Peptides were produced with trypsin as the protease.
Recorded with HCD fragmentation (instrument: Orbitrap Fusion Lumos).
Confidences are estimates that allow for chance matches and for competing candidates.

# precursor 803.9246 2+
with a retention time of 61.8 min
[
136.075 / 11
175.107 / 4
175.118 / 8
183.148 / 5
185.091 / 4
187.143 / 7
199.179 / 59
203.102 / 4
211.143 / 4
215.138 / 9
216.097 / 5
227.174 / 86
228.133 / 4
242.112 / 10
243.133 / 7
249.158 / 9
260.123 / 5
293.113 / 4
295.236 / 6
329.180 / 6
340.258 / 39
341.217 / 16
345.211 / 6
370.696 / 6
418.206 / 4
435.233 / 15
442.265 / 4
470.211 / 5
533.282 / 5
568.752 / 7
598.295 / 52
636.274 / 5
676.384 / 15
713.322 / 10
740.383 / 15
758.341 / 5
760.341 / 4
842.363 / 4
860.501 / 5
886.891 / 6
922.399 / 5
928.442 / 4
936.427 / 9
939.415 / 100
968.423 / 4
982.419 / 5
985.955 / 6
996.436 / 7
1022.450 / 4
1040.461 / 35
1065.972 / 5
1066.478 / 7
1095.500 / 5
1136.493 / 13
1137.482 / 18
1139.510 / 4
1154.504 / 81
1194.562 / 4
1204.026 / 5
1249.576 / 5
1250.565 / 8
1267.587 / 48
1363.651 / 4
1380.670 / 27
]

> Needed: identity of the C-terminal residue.
Arginine, written R.

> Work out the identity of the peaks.
175.118 y1, 435.233 y3, 598.295 y4, 713.322 y5, 842.363 y6, 939.415 y7, 470.211 y7++, 1040.461 y8, 1154.504 y9, 1267.587 y10, 1380.670 y11, 227.174 b2, 340.258 b3, 418.206 y3-NH3, 1022.450 y8-H2O, 1136.493 y9-H2O, 1137.482 y9-NH3, 568.752 y9-H2O++, 1249.576 y10-H2O, 1250.565 y10-NH3, 1363.651 y11-NH3, 199.179 a2, 216.097 int NT, 228.133 int LN, 329.180 int LNT, 341.217 int LLN, 442.265 int LLNT, 136.075 Imm-Y

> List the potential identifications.
- ILLLNTPEDYPYR [very high, 99%]

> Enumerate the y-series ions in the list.
y1, y3, y4, y5, y6, y7, y8, y9, y10 and y11.

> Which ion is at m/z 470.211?
m/z 470.211 is due to y7++, that is, the last 7 residues (PEDYPYR), charge 2+.